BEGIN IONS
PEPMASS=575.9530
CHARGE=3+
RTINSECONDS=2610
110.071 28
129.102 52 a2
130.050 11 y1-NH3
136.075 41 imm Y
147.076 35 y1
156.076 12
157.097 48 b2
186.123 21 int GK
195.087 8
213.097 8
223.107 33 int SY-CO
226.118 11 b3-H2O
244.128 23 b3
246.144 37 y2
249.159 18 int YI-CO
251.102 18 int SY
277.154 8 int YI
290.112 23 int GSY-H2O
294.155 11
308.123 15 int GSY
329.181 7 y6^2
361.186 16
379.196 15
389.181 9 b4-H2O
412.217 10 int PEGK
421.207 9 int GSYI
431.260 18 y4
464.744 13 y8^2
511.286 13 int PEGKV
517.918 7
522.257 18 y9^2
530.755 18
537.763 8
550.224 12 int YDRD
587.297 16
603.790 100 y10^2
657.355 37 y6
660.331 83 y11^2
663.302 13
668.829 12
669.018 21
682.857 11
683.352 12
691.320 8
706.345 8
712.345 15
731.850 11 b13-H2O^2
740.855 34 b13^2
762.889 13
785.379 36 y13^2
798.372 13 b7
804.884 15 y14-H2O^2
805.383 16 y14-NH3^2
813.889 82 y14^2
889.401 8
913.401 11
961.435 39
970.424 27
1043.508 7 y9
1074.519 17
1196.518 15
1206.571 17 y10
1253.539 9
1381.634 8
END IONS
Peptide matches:
1. VGSYIYDRDPEGKVQ 99%
Chemical formula: C76H116N20O26 | Monoisotopic mass: 1724.8370 Da | Error: +0.1 ppm | Matched intensity: 71% | Bonds covered: 11 of 14 | Protein's organism: Homo sapiens | Order taken from the database: R8-D9, P10-E11, G12-K13

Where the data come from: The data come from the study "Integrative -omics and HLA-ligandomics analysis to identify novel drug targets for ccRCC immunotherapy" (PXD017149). The sample was taken from Homo sapiens. Experimental condition: material: tumor tissue; clinical group: clear cell renal cell carcinoma; extract: HLA class II peptides (Tü39 and L243 immunoprecipitation). The peptides were not produced by a protease digestion step. Spectra from LTQ Orbitrap, fragmentation method HCD.